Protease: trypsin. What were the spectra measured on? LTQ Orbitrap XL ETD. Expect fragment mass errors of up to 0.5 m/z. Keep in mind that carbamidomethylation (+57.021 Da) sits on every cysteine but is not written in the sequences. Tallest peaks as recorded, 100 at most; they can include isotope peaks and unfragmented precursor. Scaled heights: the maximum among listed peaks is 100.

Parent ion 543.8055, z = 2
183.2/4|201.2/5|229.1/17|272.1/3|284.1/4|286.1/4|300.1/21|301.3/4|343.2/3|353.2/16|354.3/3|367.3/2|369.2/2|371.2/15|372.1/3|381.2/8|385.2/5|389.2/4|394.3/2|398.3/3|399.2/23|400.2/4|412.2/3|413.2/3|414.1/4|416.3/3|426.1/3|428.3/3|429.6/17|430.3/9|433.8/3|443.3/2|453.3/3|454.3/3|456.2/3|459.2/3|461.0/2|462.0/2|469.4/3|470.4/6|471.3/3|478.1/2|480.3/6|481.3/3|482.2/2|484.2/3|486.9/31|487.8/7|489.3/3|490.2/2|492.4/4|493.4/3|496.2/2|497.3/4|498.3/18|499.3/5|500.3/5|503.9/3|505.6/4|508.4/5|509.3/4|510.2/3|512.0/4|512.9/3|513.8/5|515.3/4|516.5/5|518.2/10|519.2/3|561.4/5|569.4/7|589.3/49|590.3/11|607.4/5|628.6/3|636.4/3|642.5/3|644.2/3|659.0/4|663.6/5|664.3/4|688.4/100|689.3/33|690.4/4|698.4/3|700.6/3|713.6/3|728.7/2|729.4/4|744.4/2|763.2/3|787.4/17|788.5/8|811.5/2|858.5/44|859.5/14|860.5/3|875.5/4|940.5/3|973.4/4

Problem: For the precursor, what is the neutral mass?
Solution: Subtract 1.00728 from the m/z and multiply the result by 2: 1085.596 Da.

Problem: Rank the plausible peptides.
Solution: LDAVVAEIEK
ID confidence: 0.99
Alternative assignments: none found

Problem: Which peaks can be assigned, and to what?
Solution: y6 688.4 | y5 589.3 | y8 858.5 | y6 13C 689.3 | b4 399.2 | b3 300.1 | b5 498.3 | y7 787.4 | b2 229.1 | y8^2+ 429.6 | a4 or y3-H2O 371.2 | y8 13C 859.5 | y5 13C 590.3 | y4 518.2 | y7 13C 788.5 | b4-H2O 381.2 | b5-H2O 480.3 | y4-H2O 500.3 | a2 201.2 | b5 13C 499.3 | y9 973.4 | b4 13C 400.2 | y3 389.2 | y4 13C 519.2 | b9 940.5 | b7 698.4 | a3 272.1

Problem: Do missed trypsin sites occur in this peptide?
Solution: Zero missed sites.